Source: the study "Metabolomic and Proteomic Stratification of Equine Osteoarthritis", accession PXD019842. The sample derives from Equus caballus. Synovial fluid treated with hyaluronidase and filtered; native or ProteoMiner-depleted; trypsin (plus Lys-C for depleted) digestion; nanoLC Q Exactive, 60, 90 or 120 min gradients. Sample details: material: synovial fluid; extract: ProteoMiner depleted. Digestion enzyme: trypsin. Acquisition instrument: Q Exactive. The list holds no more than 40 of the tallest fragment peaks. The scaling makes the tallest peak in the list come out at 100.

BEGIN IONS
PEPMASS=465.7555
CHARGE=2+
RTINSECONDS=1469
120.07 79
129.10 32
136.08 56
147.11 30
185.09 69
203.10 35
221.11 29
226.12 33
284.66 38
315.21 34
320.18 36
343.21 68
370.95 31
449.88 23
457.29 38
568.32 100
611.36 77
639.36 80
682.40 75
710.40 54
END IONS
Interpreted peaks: 120.07 -> y1 | 221.11 -> y2 | 343.21 -> b3 | 568.32 -> b5 | 284.66 -> b5++ | 639.36 -> b6 | 320.18 -> b6++ | 710.40 -> b7 | 203.10 -> y2-H2O | 315.21 -> a3 | 611.36 -> a6 | 682.40 -> a7 | 226.12 -> internal PQ
Leading candidate: RSVPQAATT
Conf.: 99%
PTMs: none
Calculated mass: 929.4930 Da
Intensity explained: 73%
Cleavages seen: 5 of 8
Organism: Equus caballus
Order not fixed by the main ion series: R1-V3, P4-Q5